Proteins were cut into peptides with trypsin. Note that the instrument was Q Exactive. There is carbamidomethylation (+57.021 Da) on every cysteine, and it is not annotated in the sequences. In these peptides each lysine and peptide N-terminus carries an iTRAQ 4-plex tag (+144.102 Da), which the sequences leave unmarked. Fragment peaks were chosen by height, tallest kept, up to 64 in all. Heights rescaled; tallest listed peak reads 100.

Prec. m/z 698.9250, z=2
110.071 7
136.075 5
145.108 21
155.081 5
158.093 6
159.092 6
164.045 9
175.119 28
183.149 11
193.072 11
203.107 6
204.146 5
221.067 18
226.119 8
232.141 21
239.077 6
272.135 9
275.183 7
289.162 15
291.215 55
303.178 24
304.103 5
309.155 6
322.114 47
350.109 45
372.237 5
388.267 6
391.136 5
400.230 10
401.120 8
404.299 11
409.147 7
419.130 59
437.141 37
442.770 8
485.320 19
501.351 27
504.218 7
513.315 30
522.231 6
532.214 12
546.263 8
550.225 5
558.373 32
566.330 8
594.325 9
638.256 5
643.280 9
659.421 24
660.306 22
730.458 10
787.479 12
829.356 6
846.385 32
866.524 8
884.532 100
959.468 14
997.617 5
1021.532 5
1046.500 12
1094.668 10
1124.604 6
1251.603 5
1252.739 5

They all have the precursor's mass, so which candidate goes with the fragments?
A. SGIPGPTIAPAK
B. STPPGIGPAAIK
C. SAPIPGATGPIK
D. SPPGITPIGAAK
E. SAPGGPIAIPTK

Pick C, SAPIPGATGPIK. b and y ions with a match: 3 for A, 3 for B, 15 for C, 2 for D and 6 for E.

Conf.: 99%
Fragment ions: 291.215 [y1+], 404.299 [y2+], 501.351 [y3+], 558.373 [y4+], 659.421 [y5+], 730.458 [y6+], 787.479 [y7+], 884.532 [y8+], 442.770 [y8++], 997.617 [y9+], 1094.668 [y10+], 232.141 [b1+], 303.178 [b2+], 400.230 [b3+], 513.315 [b4+], 866.524 [y8-H2O+], 204.146 [a1+], 275.183 [a2+], 372.237 [a3+], 485.320 [a4+], 155.081 [internal-PG], 226.119 [internal-PGA], 145.108 [cleaved tag]